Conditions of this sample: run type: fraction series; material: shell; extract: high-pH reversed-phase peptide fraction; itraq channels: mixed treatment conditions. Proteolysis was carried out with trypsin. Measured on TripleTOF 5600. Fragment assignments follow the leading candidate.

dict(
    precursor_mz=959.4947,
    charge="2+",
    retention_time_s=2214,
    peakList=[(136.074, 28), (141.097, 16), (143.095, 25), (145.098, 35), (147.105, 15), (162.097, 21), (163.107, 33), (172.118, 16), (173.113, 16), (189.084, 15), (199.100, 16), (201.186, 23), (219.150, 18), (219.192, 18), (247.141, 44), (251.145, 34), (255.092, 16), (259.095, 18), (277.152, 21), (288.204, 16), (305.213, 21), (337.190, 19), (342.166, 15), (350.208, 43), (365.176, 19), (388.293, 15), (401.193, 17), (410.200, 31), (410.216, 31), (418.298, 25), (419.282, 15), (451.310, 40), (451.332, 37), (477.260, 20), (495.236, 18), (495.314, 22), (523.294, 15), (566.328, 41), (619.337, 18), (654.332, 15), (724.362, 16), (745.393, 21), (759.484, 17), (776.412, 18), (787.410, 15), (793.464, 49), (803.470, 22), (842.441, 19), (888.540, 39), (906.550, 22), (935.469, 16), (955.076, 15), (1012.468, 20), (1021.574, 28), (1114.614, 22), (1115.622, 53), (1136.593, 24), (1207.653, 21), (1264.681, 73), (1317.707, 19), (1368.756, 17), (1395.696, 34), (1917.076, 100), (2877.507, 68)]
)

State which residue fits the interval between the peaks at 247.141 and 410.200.
With a residue mass of 163.063, tyrosine (Y) matches the gap of 163.059.

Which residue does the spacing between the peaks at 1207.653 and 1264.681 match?
The peaks are 57.028 apart, matching glycine (G) with residue mass 57.021.

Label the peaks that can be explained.
451.310 y1
793.464 y4
906.550 y5
1021.574 y6
1136.593 y7
1207.653 y8
1264.681 y9
1395.696 y10
247.141 b2
410.200 b3
523.294 b4
654.332 b5
888.540 y5-H2O
219.150 a2
136.074 imm(Y)

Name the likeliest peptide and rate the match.
FVYLMGADDINLDK(itraq8)
P(correct): 0.99
Other possibilities: none in contention

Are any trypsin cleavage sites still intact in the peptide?
There are none.

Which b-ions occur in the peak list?
b2, b3, b4 and b5.

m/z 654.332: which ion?
The peak at m/z 654.332 comes from b5, that is, the first 5 residues (FVYLM), charge 1+.

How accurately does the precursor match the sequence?
Against the calculated m/z of 959.5003, the error is -5.8 ppm.